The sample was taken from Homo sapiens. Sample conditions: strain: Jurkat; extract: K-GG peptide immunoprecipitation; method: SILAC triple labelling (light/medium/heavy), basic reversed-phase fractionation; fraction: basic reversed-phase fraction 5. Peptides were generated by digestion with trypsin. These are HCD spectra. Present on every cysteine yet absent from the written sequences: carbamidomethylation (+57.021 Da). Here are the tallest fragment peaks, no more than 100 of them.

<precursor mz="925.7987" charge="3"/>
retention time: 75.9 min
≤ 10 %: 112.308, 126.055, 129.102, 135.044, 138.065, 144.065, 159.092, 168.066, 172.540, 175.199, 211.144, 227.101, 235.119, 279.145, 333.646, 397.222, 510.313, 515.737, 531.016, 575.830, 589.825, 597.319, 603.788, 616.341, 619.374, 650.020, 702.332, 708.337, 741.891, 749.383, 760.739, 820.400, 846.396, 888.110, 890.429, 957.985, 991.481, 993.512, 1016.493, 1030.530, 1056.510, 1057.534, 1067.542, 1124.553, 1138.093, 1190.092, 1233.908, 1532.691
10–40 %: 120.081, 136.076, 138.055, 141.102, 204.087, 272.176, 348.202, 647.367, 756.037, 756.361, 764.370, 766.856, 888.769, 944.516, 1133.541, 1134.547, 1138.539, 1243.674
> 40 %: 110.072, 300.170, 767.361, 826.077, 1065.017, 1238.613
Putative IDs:
1. IWPLHPSLLGEPHCFQVTWTGGSR (very likely)
Mods: only the fixed ones
Chemical formula: C128H187N35O33S
Mass error: -0.3 ppm
Cleavages seen: 9 of 23
Observed mass: 2774.374 Da
Peak annotations: 1065.017 y19 2+, 826.077 y22 3+, 767.361 y13 2+ M+1, 1238.613 y22 2+, 110.072 imm(H), 300.170 b2, 766.856 y13 2+, 348.202 int PLH, 647.367 b5, 272.176 a2, 764.370 y7, 120.081 imm(F), 1133.541 y20 2+, 1243.674 b11, 159.092 imm(W), 1056.510 y19-NH3 2+, 1532.691 y13, 888.110 y23 3+, 991.481 y9, 1016.493 y18 2+, 619.374 a5, 1124.553 y20-H2O 2+, 211.144 int PL, 227.101 int EP, 1190.092 y21 2+, 510.313 b4, 846.396 y8-NH3, 397.222 b3, 235.119 int HP